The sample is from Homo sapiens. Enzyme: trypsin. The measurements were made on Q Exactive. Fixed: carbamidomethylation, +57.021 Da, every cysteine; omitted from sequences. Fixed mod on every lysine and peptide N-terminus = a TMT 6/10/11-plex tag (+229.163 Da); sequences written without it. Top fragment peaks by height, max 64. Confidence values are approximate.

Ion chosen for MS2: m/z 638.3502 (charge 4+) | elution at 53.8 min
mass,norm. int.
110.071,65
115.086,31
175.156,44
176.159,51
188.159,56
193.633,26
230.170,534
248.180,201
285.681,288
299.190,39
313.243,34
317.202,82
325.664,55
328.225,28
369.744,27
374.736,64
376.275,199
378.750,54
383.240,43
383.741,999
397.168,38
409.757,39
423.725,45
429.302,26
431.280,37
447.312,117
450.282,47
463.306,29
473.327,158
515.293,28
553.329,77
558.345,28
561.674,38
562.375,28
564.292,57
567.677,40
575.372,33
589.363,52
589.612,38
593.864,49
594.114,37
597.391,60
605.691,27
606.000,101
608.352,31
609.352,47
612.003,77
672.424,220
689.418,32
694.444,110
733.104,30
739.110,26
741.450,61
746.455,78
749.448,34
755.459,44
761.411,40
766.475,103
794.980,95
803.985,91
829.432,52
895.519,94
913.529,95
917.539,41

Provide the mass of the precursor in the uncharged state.
Using (m/z − 1.00728) × 4, the mass is 2549.372 Da.

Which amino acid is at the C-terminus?
Lysine, i.e. K.

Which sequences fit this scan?
1) SPRIT(ph)PPAAKPGS(ph)PQAK (good)

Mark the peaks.
230.170 cleaved tag | 285.681 b3++ | 317.202 b1 | 376.275 y1 | 383.741 b5-H3PO4++ | 423.725 b5-H2O++ | 429.302 y2-H2O | 447.312 y2 | 553.329 b3-NH3 | 558.345 y3-NH3 | 575.372 y3 | 597.391 PAAK internal | 672.424 y4 | 694.444 PPAAK internal | 741.450 y5-H3PO4 | 746.455 y11-H3PO4++ | 766.475 b5-H3PO4 | 794.980 y12-H3PO4++ | 895.519 y7-H3PO4

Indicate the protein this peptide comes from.
Nuclear pore complex protein Nup214 (NUP214, P35658), residues 666 to 682.